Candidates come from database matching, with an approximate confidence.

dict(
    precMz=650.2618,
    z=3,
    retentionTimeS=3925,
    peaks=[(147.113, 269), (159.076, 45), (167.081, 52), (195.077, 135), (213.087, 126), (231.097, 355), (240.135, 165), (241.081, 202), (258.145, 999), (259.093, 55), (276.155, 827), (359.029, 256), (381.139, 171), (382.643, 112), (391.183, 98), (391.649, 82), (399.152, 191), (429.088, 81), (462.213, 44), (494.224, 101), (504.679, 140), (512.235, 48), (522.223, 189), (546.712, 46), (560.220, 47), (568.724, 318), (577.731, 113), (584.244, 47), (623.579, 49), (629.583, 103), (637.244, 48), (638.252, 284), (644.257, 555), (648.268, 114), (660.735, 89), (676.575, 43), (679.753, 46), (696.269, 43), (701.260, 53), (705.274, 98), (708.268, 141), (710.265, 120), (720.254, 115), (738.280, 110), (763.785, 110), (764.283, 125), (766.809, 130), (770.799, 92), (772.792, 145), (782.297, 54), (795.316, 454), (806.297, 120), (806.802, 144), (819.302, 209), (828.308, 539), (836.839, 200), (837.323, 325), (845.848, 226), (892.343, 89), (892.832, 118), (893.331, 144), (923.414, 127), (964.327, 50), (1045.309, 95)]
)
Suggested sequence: EEGTLVDEDKGTDMDEK, carrying a potassium ion in place of a proton (+37.956 Da) at an undetermined site (very likely, 90%)
Observed mass: 1947.764 Da
Ions assigned:
ion	m/z
y1	147.113
int. GT	159.076
a2	231.097
b2-H2O	241.081
y2-H2O	258.145
b2	259.093
y2	276.155
y3	391.183
b4-H2O	399.152
y8++	462.213
b5-H2O	512.235
y4	522.223
b10-H2O++	568.724
b10++	577.731
y10++	584.244
y5	637.244
precursor-H2O+++	644.257
y11++	660.735
y12-H2O++	701.260
b13-H2O++	705.274
y12++	710.265
b7-H2O	764.283
y13++	766.809
b14-H2O++	770.799
b7	782.297
y7	795.316
b15-H2O++	828.308
y15-H2O++	836.839
b15++	837.323
y15++	845.848
b16-H2O++	892.832
b8-H2O	893.331
y8	923.414

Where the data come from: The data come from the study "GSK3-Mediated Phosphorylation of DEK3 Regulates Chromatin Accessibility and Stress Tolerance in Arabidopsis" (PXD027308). Source species: Arabidopsis thaliana. 10-day-old seedlings formaldehyde cross-linked; nuclei isolated, chromatin sonicated; anti-GFP immunoprecipitation; glycine elution, trypsin digestion; nanoLC (UltiMate 3000, 2 h gradient) on Q Exactive. Conditions of this sample: material: seedling nuclei; time: 10 days old; treatment: GFP immunoprecipitation; extract: anti-GFP pull-down of cross-linked nuclear extract. The digesting enzyme was trypsin. These are HCD spectra acquired on Q Exactive.